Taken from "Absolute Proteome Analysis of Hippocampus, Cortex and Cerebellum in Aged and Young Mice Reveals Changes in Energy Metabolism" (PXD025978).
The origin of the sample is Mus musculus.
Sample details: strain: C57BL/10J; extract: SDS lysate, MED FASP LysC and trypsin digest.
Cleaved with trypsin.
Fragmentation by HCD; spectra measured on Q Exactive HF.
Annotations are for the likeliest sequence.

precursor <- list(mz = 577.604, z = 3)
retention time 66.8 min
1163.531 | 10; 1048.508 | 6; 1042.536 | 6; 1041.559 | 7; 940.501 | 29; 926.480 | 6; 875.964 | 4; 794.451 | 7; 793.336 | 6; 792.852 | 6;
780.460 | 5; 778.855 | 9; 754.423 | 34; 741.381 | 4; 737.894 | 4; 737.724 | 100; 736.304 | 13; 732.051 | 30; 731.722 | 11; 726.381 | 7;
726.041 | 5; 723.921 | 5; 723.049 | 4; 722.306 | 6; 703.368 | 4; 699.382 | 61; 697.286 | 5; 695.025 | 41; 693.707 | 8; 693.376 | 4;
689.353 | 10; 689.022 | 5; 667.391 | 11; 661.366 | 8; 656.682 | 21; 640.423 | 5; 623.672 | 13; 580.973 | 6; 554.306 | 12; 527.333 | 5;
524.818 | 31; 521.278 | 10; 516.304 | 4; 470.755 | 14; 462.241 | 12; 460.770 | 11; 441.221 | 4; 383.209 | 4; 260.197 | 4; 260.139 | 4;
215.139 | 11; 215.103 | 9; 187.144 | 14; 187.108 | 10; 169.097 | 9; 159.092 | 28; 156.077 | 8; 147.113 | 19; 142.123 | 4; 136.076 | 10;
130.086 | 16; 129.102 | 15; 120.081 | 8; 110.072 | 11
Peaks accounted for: 159.092 -> imm(W); 147.113 -> y1; 130.086 -> y1-17; 129.102 -> y1-18; 736.304 -> b11(2+); 136.076 -> imm(Y); 778.855 -> y12-18(2+); 120.081 -> imm(F); 792.852 -> b12(2+); 697.286 -> b5; 260.197 -> y2
Plausible peptides:
#1 RFDYDWERECAIK (0.90)
PTMs: none
Chemical formula: C77H111N21O23S
Monoisotopic mass: 1729.7882 Da
Bond coverage: 3 of 12
Order taken from the database: R1-D5, W6-A11